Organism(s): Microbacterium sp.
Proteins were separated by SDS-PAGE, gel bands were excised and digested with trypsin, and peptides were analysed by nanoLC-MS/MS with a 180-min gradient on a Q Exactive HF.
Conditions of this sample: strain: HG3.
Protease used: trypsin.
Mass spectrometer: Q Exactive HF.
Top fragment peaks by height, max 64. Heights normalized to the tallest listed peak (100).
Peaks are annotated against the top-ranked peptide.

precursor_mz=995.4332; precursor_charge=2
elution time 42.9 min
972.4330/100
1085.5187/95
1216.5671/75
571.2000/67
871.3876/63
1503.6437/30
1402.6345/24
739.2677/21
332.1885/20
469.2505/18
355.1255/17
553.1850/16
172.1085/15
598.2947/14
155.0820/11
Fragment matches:
332.19 y3+
469.25 y4+
598.29 y5+
871.39 y8+
972.43 y9+
1085.52 y10+
1216.57 y11+
1402.63 y12+
355.13 b4-NH3+
571.20 b6-NH3+
172.11 a2+
Putative IDs:
#1 QAGDDTWMLTGTDEHGQK, 90%
PTMs: none | Calculated monoisotopic mass: 1988.8534 Da | Matched intensity: 87% | Backbone bonds with an ion: 8 of 17 | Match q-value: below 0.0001 | Residues the ladder does not order: Q1-T6, G11-D13, G16-K18